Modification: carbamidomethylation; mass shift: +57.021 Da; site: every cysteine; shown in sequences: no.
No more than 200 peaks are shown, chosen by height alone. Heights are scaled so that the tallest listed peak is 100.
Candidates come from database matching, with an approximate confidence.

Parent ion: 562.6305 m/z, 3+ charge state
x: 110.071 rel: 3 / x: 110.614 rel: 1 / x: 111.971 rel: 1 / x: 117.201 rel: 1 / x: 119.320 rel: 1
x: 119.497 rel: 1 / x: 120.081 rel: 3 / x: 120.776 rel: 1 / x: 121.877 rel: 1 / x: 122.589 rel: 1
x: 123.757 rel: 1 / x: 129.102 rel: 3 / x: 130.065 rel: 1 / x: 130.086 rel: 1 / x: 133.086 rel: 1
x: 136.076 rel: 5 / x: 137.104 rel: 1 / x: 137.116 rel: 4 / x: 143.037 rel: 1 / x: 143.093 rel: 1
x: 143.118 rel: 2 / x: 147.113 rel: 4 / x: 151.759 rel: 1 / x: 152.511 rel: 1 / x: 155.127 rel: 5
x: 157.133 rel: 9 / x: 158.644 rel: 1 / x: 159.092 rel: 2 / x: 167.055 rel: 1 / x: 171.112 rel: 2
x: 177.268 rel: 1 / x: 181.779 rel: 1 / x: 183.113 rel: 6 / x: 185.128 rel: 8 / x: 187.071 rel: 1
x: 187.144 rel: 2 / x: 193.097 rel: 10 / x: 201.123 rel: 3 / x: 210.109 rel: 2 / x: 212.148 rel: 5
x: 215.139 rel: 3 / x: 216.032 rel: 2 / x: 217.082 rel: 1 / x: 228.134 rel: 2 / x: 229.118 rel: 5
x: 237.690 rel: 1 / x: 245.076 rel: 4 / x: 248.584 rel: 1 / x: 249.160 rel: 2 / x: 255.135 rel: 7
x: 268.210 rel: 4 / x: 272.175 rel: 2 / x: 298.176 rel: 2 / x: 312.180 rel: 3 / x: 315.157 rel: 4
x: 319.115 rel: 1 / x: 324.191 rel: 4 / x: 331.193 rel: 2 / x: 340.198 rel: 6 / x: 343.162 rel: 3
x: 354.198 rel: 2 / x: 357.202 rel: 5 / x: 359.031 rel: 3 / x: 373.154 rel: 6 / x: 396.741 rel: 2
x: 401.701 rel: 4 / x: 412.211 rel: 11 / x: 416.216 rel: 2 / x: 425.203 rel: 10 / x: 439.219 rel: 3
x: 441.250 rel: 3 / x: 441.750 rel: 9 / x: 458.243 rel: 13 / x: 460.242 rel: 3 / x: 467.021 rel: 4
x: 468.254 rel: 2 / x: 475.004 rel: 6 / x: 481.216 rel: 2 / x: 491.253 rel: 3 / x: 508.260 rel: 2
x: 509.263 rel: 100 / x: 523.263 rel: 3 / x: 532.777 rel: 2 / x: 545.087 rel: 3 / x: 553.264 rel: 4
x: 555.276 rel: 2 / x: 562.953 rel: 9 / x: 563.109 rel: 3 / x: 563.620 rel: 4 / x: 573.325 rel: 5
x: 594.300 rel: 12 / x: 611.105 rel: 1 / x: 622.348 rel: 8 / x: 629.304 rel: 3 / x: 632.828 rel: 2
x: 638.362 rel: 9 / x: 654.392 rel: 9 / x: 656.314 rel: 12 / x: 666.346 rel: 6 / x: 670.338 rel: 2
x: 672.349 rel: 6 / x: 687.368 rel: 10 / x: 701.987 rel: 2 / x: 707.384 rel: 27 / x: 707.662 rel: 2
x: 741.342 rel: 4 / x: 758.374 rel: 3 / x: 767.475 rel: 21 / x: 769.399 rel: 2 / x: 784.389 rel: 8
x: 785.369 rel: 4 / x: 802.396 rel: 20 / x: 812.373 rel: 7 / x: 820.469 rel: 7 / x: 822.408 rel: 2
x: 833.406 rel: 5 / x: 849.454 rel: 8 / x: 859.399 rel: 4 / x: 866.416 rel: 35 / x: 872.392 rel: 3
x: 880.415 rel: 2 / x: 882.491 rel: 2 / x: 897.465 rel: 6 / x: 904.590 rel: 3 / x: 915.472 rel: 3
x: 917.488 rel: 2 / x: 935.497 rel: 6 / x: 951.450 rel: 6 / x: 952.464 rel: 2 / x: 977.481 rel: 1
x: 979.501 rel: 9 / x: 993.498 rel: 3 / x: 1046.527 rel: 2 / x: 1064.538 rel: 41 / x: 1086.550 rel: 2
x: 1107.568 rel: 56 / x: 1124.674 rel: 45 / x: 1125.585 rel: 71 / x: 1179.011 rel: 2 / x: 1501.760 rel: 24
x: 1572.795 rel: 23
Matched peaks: y1 = 155.127 | y2 = 315.157 | y3 = 412.211 | y4 = 509.263 | y4 2+ = 255.135 | y5 = 622.348 | y7 = 866.416 | y8 = 979.501 | y11 2+ = 672.349 | y13 = 1501.760 | y14 = 1572.795 | b2 = 185.128 | b6 = 594.300 | b7 = 707.384 | b7 2+ = 354.198 | b8 = 820.469 | b9 = 935.497 | b9 2+ = 468.254 | b10 = 1064.538 | b10 2+ = 532.777 | y1-H2O = 137.116 | y4-H2O = 491.253 | y7-NH3 2+ = 425.203 | b9-H2O = 917.488 | b10-H2O = 1046.527 | a2 = 157.133 | int ID-CO = 201.123 | int DE-CO = 217.082 | int NI = 228.134 | int ID = 229.118 | int DE = 245.076 | H immonium = 110.071
What it could be:
#1 IATGHNIIDELPPCK(+8)	confident
PTMs: a heavy SILAC label on K15; Elemental formula: C67[13C]6H120N18[15N]2O23S; Precursor mass error: -0.1 ppm; Source protein: Synaptophysin-like protein 1 (SYPL1, Q16563); Stretches of unproven order: T3-G4, H5-N6

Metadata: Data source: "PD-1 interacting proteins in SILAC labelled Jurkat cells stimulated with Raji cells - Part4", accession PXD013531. The sample originates from Homo sapiens. The study identifies proteins that interact with PD-1 in Jurkat T cells expressing Twin-Strep-tagged PD-1 after contact with SILAC heavy-labelled Raji B cells, expressing or lacking PD-L1, that present the superantigen SEE. Cells were analysed before stimulation and after 2 min of stimulation, in three independent replicates. Sample details: strain: Jurkat T cells with heavy-labelled Raji B cells; material: PD-1-OST affinity-purified complexes from cell lysate; extract: Strep-Tactin affinity purification. Enzyme used for proteolysis: trypsin. MS used: Orbitrap Fusion Lumos. Where isotope peaks gave a fragment's charge, it was converted to its singly charged m/z.